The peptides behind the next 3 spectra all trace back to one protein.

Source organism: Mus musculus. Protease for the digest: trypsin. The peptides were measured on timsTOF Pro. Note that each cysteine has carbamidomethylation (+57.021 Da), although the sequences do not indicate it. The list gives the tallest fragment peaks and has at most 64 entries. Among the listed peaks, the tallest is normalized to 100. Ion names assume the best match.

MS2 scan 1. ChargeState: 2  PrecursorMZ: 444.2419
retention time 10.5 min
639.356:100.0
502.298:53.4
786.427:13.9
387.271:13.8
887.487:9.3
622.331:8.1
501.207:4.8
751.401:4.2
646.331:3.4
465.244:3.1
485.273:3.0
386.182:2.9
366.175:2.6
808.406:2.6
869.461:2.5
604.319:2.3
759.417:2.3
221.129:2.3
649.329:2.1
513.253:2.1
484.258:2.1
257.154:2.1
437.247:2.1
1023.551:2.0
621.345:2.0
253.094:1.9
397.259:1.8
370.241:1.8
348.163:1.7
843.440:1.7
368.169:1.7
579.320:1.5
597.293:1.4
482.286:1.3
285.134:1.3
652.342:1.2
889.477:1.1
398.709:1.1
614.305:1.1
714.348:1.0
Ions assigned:
221.129: a2
253.094: int. HD
285.134: int. FH
366.175: int. HDL
368.169: b3-H2O
370.241: y3-NH3
386.182: b3
387.271: y3
465.244: int. HDLV
485.273: y4-NH3
501.207: b4
502.298: y4
621.345: y5-H2O
622.331: y5-NH3
639.356: y5
786.427: y6
Likeliest peptide: TFHDLVR
Reliability: near certain, 99%

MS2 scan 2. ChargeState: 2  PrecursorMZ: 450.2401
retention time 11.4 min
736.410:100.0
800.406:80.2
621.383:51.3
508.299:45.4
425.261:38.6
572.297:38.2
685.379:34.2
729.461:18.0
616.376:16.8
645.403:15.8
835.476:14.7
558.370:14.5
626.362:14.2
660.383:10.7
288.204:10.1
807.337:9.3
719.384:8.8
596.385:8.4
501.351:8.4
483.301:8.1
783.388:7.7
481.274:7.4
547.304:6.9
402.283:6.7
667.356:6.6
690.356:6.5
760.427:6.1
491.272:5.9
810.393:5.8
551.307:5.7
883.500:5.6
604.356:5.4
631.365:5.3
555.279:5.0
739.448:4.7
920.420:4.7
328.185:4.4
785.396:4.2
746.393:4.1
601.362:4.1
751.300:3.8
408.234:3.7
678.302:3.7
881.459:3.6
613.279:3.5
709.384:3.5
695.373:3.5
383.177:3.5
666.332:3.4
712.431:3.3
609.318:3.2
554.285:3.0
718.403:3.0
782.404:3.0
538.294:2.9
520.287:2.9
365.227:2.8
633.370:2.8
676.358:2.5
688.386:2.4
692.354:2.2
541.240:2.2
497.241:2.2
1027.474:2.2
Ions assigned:
288.204: y2
328.185: b3
408.234: y3-NH3
425.261: y3
508.299: y4-CH4SO
554.285: y4-H2O
572.297: y4
621.383: y5-CH4SO
685.379: y5
736.410: y6-CH4SO
782.404: y6-H2O
783.388: y6-NH3
800.406: y6
Likeliest peptide: VDLM[+15.9949]HLR
Reliability: near certain, 99%

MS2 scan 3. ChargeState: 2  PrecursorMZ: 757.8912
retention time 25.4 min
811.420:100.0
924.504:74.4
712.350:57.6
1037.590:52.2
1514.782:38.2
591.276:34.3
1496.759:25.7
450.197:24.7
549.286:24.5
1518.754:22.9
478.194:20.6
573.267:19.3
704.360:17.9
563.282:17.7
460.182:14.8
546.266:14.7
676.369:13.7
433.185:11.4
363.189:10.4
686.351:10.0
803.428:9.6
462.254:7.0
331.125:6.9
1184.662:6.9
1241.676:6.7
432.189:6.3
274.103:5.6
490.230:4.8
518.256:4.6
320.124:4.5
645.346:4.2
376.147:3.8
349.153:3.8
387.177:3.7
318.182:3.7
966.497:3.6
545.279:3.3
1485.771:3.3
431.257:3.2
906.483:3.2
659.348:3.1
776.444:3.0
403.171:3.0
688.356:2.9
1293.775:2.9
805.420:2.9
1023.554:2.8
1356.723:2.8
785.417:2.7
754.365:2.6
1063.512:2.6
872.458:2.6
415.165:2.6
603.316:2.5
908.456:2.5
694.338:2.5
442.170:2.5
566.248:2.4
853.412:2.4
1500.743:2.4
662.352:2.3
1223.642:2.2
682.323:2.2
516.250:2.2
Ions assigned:
274.103: b3
318.182: int. GFL
320.124: int. DGF
331.125: b4
363.189: y3
450.197: a5
460.182: b5-H2O
462.254: y4
478.194: b5
549.286: y5
563.282: a6
573.267: b6-H2O
591.276: b6
676.369: a7
686.351: b7-H2O
694.338: y6-H2O
704.360: b7
712.350: y6
785.417: b8-H2O
803.428: b8
811.420: y7
906.483: y8-H2O
924.504: y8
966.497: b9
1037.590: y9
1184.662: y10
1241.676: y11
1356.723: y12
1514.782: parent
Likeliest peptide: TGDGFLIVYSVTDK
Reliability: near certain, 99%

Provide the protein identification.
Ras-related protein M-Ras (Mras, O08989).

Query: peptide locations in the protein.
TGDGFLIVYSVTDK (84-97), VDLMHLR (128-134), TFHDLVR (167-173).

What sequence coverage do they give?
Sequence coverage is 13% (28 of 208 residues).